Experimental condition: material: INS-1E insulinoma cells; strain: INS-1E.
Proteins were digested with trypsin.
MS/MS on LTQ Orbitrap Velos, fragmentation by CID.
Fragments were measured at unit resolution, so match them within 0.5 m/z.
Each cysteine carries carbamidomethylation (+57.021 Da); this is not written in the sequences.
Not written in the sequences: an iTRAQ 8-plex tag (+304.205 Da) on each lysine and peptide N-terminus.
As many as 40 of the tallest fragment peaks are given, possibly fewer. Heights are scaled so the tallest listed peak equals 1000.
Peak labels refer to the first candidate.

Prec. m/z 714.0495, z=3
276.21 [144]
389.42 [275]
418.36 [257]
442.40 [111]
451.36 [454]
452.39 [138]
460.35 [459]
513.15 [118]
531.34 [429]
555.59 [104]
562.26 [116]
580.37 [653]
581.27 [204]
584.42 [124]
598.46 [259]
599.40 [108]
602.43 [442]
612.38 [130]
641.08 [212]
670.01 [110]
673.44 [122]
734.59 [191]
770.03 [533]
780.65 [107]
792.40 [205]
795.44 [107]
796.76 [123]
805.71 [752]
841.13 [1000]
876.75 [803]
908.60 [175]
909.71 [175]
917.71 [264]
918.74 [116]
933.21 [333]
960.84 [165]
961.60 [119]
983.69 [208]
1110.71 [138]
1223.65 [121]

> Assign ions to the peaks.
276.21: y2 +TR
389.42: y3 +L
460.35: y4 +A
531.34: y5 +A
602.43: y6 +A
673.44: y7 +A
418.36: b1 +L
792.40: b5
1110.71: b8 +SCA
1223.65: b9 +L
612.38: b9²⁺
670.01: b10²⁺ +D
734.59: b11²⁺ +E
770.03: b12²⁺ +A
805.71: b13²⁺ +A
841.13: b14²⁺ +A
876.75: b15²⁺ +A
933.21: b16²⁺ +L
983.69: b17²⁺ +T
442.40: y4-H2O
584.42: y6-H2O

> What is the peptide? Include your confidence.
1) LTSSVSCALDEAAAALTR, good, 90%

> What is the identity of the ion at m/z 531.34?
m/z 531.34 is y5: the last 5 residues (AALTR), charge 1+.